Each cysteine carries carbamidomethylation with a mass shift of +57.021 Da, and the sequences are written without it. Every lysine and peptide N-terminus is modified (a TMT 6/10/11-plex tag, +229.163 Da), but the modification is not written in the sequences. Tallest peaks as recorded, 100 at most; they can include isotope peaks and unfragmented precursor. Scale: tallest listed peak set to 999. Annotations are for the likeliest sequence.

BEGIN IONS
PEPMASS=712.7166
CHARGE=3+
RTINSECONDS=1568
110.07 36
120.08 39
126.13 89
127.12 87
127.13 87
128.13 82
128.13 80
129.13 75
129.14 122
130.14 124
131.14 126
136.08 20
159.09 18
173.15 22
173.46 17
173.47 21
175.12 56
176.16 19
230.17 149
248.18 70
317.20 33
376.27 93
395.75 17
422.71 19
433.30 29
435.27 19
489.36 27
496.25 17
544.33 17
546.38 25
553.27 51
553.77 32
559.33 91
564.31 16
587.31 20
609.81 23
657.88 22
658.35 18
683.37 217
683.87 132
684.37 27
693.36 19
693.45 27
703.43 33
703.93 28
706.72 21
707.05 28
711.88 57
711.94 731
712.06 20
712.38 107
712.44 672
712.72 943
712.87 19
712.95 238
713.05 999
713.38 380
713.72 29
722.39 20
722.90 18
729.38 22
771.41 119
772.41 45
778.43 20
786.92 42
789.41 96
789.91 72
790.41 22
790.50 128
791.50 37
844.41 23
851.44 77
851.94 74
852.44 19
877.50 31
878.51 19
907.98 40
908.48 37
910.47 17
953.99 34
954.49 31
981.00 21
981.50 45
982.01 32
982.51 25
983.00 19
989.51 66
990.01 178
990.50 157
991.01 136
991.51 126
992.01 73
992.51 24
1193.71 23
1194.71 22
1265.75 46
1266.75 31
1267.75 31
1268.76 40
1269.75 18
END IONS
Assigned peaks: 120.08 imm. F, 126.13 tag reporter, 127.12 tag reporter, 127.13 tag reporter, 128.13 tag reporter, 128.13 tag reporter, 129.13 tag reporter, 129.14 tag reporter, 130.14 tag reporter, 131.14 tag reporter, 159.09 imm. W, 175.12 y1, 230.17 tag ion, 317.20 b1, 435.27 y3, 559.33 b3, 564.31 y4, 657.88 b7^2+, 683.37 y8^2+, 683.87 y8^2+ iso1, 684.37 y8^2+ iso2, 693.36 y5, 706.72 precursor-H2O^3+, 707.05 precursor-H2O^3+ iso1, 712.72 precursor^3+, 713.05 precursor^3+ iso1, 713.38 precursor^3+ iso2, 713.72 precursor^3+ iso3, 722.39 b8^2+, 722.90 b8^2+ iso1, 771.41 b5, 772.41 b5 iso1, 786.92 b9^2+, 789.41 y10^2+, 789.91 y10^2+ iso1, 790.41 y10^2+ iso2, 851.44 b10^2+, 851.94 b10^2+ iso1, 852.44 b10^2+ iso2, 907.98 b11^2+, 908.48 b11^2+ iso1, 910.47 y12^2+
Top candidate: SLEPDWKEEEIFR, 99%
Mods: only the fixed ones
Molecular formula: C92[13C]8H152N20[15N]2O29
Monoisotopic mass: 2135.1305 Da
Precursor mass error: -1.2 ppm
Explained intensity: 55%
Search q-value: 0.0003
From protein: Glucose-6-phosphate 1-dehydrogenase (CTHT_0057650, G0SCL4)
Protein positions: 173-185
Precursor neutral mass: 2135.128 Da
Residues the ladder does not order: L2-E3, P4-D5, W6-K7

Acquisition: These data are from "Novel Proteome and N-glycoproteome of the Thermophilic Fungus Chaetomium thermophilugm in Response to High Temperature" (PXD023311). Origin (species): Thermochaetoides thermophila. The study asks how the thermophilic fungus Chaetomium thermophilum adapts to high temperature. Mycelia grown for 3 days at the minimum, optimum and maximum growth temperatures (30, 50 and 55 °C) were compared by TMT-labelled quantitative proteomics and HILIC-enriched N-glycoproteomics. The digestion used trypsin. Instrument: Q Exactive Plus (fragmentation by HCD).